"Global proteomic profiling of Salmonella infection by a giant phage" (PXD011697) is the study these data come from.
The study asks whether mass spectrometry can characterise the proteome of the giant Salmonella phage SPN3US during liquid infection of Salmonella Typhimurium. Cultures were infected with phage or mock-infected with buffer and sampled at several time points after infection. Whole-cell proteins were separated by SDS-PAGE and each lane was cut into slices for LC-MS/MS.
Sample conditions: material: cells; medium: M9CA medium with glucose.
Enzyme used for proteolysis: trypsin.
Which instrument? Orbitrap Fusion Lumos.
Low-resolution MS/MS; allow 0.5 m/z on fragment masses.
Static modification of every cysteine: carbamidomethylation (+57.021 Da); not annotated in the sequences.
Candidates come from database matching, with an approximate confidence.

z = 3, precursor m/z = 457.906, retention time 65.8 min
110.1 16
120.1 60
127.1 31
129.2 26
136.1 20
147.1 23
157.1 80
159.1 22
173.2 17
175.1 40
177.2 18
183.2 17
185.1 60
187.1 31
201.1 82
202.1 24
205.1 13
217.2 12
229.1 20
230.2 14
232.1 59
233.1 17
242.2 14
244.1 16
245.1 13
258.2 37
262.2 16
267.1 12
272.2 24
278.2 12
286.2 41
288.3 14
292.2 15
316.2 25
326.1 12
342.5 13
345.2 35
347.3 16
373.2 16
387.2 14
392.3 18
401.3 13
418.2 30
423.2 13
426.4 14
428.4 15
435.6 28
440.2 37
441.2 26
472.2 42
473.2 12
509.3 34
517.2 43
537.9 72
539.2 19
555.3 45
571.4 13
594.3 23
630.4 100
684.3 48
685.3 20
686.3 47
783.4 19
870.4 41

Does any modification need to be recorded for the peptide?
No, none to report.

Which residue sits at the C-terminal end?
Arginine, R.

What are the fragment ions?
175.1 is y1 +R, 232.1 is y2 +G, 418.2 is y4 +AD, 555.3 is y5 +H, 278.2 is y5++, 684.3 is y6 +E, 783.4 is y7 +V, 392.3 is y7++, 870.4 is y8 +S, 435.6 is y8++, 509.3 is y9++ +F, 537.9 is y10++ +G, 594.3 is y11++ +L, 185.1 is b2 +LA, 286.2 is b6-H2O++, 157.1 is a2 or y1-H2O, 110.1 is imm. H, 120.1 is imm. F, 685.3 is y6 iso1

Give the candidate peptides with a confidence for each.
LALGFSVEHADGR
ID confidence: 99%
Could also be: n/a

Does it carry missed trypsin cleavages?
There are none.